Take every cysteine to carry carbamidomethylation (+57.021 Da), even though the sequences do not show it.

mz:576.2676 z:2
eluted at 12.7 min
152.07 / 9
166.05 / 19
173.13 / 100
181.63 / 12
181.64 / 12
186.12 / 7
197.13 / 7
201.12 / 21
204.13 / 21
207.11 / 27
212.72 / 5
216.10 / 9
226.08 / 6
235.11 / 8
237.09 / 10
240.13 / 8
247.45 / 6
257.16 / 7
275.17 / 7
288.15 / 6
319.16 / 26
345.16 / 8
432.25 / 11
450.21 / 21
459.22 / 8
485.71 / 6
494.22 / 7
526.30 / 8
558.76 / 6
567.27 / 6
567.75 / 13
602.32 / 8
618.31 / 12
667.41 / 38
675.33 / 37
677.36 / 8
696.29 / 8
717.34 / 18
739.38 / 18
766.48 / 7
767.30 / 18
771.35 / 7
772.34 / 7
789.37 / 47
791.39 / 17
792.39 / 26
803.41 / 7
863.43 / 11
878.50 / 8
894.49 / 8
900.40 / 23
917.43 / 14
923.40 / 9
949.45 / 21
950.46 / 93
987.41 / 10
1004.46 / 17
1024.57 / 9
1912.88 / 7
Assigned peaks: 789.37 (y8) | 675.33 (y7) | 207.11 (a2) | 319.16 (y3) | 900.40 (y9-17) | 204.13 (y2) | 450.21 (y9-18(2+)) | 1004.46 (y10) | 917.43 (y9) | 567.75 (parent-17(2+)) | 618.31 (y6) | 432.25 (y4) | 987.41 (b10-18) | 459.22 (y9(2+)) | 345.16 (b3-18) | 235.11 (b2) | 186.12 (y2-18) | 494.22 (y10-17(2+)) | 772.34 (y8-17) | 771.35 (y8-18)
Top hit: FSQNGGEIDGK (confidence 0.99)
Modified residues: none
Error: -4.2 ppm
Backbone bonds with an ion: 8 of 10
Organism: Saccharomyces cerevisiae
Precursor neutral mass: 1150.521 Da
Cleavage: one end was not made by the enzyme

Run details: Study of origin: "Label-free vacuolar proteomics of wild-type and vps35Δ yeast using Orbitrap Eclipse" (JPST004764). The sample analysed here came from Saccharomyces cerevisiae. Recorded for this sample: strain: BY4741; material: isolated vacuoles; genotype: wild type; time: stationary phase. The protease here was trypsin. The mass spectrometer used was Orbitrap Eclipse, with HCD as the fragmentation method.